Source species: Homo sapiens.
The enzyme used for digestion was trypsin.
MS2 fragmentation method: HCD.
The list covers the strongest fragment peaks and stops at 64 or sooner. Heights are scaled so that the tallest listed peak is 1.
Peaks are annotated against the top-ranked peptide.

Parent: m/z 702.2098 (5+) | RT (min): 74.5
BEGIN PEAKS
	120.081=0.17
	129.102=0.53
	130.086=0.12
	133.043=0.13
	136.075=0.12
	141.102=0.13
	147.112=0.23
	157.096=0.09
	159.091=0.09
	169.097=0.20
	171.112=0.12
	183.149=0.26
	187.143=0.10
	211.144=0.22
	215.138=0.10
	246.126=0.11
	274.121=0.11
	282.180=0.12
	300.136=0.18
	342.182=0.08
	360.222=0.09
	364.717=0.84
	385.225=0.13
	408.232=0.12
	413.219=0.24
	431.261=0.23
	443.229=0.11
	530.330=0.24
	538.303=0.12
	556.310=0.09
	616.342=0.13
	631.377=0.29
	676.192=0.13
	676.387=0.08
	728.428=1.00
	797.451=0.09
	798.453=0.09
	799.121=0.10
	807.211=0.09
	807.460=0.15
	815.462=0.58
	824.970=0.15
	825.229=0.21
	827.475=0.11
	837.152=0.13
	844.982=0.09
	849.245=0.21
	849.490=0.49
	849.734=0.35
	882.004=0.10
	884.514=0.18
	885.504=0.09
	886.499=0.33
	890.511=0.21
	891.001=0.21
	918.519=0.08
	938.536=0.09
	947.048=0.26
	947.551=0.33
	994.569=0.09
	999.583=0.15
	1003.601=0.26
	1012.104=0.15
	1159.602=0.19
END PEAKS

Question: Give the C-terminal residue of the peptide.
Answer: K (lysine).

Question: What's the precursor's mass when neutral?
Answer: The m/z less the proton mass (1.00728), all multiplied by 5, is 3506.013 Da.

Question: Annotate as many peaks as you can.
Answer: 147.112 [y1]; 360.222 [y3]; 431.261 [y4]; 530.330 [y5]; 631.377 [y6]; 728.428 [y7]; 364.717 [y7++]; 815.462 [y8]; 408.232 [y8++]; 886.499 [y9]; 999.583 [y10]; 1159.602 [y11]; 884.514 [y25+++]; 994.569 [y28+++]; 211.144 [b2]; 282.180 [b3]; 413.219 [b4]; 890.511 [b17++]; 947.048 [b18++]; 1003.601 [b19++]; 129.102 [y1-H2O]; 130.086 [y1-NH3]; 797.451 [y8-H2O]; 882.004 [b17-NH3++]; 938.536 [b18-NH3++]; 183.149 [a2]; 385.225 [a4]; 141.102 [int(PA-CO)]; 169.097 [int(PA)]; 171.112 [int(VA)]; 187.143 [int(IT-CO)]; 215.138 [int(IT)]; 246.126 [int(LC(cam)-CO)]; 274.121 [int(LC(cam))]; 300.136 [int(PAM)]; 133.043 [C(cam) immonium]; 798.453 [y8-H2O M+1]; 947.551 [b18++ M+1]

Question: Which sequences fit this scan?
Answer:
- LPAMITKTPAQLRSVATILKTLC(cam)LASPTVANVK: 0.99